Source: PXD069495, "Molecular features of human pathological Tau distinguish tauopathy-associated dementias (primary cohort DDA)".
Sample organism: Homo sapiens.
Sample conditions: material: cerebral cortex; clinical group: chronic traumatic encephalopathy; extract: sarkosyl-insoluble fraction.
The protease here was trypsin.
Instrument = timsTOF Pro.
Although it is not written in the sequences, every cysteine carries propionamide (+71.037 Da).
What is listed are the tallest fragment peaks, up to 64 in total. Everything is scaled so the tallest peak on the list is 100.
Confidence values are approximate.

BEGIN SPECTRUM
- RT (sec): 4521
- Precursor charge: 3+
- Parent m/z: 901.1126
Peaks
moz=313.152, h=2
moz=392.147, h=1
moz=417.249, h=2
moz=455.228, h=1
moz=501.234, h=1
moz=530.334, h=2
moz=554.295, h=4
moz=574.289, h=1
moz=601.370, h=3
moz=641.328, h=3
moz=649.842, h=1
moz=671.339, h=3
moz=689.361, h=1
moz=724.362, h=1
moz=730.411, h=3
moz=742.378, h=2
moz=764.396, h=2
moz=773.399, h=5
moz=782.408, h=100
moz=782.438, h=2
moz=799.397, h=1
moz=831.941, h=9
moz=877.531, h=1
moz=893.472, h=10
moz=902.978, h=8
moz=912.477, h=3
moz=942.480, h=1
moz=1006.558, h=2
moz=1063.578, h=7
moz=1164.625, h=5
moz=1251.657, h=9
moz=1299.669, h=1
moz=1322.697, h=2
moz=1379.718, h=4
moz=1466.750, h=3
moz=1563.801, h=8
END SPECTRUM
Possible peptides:
1. AALDCCVVDVQEYSADPHAIAGALK - 0.60
Annotation:
1063.578	y11
942.480	y18^2
877.531	y9